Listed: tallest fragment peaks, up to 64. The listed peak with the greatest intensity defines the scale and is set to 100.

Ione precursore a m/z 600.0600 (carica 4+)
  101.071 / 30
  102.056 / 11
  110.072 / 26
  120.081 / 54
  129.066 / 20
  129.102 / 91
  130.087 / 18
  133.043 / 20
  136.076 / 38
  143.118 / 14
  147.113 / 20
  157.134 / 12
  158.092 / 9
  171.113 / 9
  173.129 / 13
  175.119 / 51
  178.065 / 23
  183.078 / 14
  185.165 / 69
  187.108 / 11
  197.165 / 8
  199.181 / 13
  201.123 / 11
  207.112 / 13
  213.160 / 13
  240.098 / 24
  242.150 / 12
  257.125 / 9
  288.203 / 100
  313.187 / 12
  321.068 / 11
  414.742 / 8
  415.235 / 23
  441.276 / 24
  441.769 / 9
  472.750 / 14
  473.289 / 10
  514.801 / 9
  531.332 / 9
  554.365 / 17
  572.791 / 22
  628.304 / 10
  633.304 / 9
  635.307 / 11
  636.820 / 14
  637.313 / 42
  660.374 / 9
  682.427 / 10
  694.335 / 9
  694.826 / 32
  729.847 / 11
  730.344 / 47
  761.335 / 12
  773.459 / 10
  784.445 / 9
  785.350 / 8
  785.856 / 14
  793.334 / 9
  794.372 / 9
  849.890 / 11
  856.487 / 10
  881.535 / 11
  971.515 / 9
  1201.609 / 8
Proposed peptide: KIQALQQQADEAEDRAQ(+0.98)GLQR, good, 85% / KIQALQQQADEAEDRAQGLQ(+0.98)R, speculative, 15%
Same sequence; the site is what is uncertain.
PTMs: deamidation on Q17
Formula: C98H165N33O37
Monoisotopic mass: 2396.2044 Da
Mass error: +2.7 ppm
Intensity explained: 32%
Bonds covered: 12 of 20
From protein: Tropomyosin alpha-4 chain (TPM4, P67936)
Residues the ladder does not order: K1-A4, A12-E13, R15-Q17, G18-Q20
Annotation, assuming the first: 101.07 -> immonium Q, 102.06 -> immonium E, 158.09 -> y(1)-NH3+, 175.12 -> y(1)+, 313.19 -> internal IQA, 415.24 -> y(7)++, 441.28 -> b(4)+, 472.75 -> y(8)++, 473.29 -> y(4)+, 554.37 -> b(5)+, 572.79 -> y(10)++, 628.30 -> y(11)-H2O++, 637.31 -> y(11)++, 682.43 -> b(6)+, 694.83 -> y(12)++, 730.34 -> y(13)++, 785.86 -> y(14)-NH3++, 794.37 -> y(14)++, 849.89 -> y(15)-NH3++

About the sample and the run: The sample comes from Homo sapiens. Protein cleavage by trypsin. These are HCD spectra.